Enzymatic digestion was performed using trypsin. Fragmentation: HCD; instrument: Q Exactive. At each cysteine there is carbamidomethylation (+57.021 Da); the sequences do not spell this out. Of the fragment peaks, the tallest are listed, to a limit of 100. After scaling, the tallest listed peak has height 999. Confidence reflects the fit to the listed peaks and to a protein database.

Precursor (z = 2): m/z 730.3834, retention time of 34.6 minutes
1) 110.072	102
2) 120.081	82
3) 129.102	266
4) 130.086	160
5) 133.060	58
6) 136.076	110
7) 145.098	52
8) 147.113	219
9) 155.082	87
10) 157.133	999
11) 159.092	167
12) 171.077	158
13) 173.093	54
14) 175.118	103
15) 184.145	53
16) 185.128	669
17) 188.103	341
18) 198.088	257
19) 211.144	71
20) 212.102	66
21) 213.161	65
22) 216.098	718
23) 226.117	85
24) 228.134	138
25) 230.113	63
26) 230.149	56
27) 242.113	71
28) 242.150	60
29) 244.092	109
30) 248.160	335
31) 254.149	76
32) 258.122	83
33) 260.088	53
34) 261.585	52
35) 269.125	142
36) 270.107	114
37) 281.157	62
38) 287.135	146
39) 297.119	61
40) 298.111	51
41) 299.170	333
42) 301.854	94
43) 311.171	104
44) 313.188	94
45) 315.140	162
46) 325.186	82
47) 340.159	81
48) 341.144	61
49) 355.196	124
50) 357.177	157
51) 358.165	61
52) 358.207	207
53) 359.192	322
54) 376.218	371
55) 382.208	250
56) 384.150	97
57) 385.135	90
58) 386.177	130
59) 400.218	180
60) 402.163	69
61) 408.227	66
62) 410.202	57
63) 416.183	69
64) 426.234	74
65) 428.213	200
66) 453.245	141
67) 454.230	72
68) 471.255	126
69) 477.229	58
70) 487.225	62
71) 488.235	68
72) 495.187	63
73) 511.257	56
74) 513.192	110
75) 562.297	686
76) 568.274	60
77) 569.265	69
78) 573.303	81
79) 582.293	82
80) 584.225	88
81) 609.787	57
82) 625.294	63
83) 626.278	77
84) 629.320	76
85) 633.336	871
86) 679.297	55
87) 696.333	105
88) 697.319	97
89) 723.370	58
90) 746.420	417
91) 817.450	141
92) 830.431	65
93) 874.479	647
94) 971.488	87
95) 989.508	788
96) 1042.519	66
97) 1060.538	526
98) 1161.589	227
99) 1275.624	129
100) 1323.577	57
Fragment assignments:
129.102 → y1-H2O+
130.086 → y1-NH3+
145.098 → internal TA-CO
147.113 → y1+
155.082 → internal TA-H2O
157.133 → a2+
159.092 → immonium W
173.093 → internal TA
185.128 → b2+
188.103 → internal NT-CO
198.088 → internal NT-H2O
212.102 → internal QT-H2O
216.098 → internal NT
228.134 → internal LN
230.113 → internal QT
230.149 → y2-H2O+
242.150 → internal GAI
244.092 → internal ADG
248.160 → y2+
258.122 → internal AW
269.125 → internal NTA-H2O
281.157 → b3-H2O+
287.135 → internal NTA
299.170 → b3+
313.188 → internal GAIA
357.177 → internal DGAI
358.207 → y3-H2O+
359.192 → y3-NH3+
376.218 → y3+
382.208 → b4-H2O+
400.218 → b4+
402.163 → internal NTAD
453.245 → b5-H2O+
454.230 → b5-NH3+
471.255 → b5+
487.225 → internal AWQT
562.297 → y4+
568.274 → b6-H2O+
625.294 → b7-H2O+
626.278 → b7-NH3+
629.320 → y12-H2O++
633.336 → y5+
696.333 → b8-H2O+
697.319 → b8-NH3+
746.420 → y6+
817.450 → y7+
874.479 → y8+
971.488 → y9-H2O+
989.508 → y9+
1042.519 → y10-H2O+
1060.538 → y10+
1161.589 → y11+
1275.624 → y12+
Proposed peptide: ALNTADGAIAWQTK
Match probability: 0.99
Competing matches: none close
Theoretical neutral mass: 1458.7467 Da
Precursor mass error: +3.8 ppm
Explained intensity: 77%
Bonds covered: 12 of 13
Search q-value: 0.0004
Termini: one end was not made by the enzyme
Residues the ladder does not order: A1-L2